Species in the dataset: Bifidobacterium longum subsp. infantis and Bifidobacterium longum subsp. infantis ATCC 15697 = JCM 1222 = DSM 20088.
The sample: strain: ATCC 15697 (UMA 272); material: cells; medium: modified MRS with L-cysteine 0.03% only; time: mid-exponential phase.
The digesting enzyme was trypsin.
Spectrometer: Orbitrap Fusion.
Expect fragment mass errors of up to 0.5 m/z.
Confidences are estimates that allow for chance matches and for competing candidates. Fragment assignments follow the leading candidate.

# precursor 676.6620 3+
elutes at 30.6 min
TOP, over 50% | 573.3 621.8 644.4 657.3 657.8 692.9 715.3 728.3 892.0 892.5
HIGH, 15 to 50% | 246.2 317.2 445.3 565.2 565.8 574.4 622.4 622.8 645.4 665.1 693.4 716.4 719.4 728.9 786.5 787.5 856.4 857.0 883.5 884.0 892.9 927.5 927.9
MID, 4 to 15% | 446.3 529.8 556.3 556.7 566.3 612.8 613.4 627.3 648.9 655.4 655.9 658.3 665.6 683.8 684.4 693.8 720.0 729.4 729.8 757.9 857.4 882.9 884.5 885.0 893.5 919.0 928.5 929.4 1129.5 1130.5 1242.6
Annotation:
- y2 +AR, 246.2
- y3 +A, 317.2
- y4 +Q, 445.3
- y5 +Q, 573.3
- y6 +A, 644.4
- y7 +A, 715.3
- y8 +A, 786.5
- y16++, 757.9
- b11++, 529.8
- b12 +A, 1129.5
- b12++, 565.2
- b13 +L, 1242.6
- b14++ +A, 657.3
- b15++ +A, 692.9
- b16++ +A, 728.3
- b18++ +QQ, 856.4
- b19++ +A, 892.0
- b20++ +A, 927.5
- y6-NH3, 627.3
- b7-NH3, 655.4
- b15-H2O++, 683.8
- b16-H2O++, 719.4
- b19-H2O++, 882.9
- y5-NH3 or b12-H2O++, 556.3
- b13++ or y13++, 621.8
- y4 13C, 446.3
- y5 13C, 574.4
- y6 13C, 645.4
- y7 13C, 716.4
- b12 13C, 1130.5
Plausible peptides:
- QAAQDASDAAEALAAAQQAAR, probability 0.99
PTMs: none
Formula: C81H134N28O33
Calculated mass: 2026.9668 Da
Bond coverage: 11 of 20
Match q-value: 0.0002
Source protein: Allergen V5/Tpx-1 family protein (Blon_1259, B7GRB7)
Residues: 593-613
Observed mass: 2026.964 Da
Order taken from the database: Q1-D5, A6-E11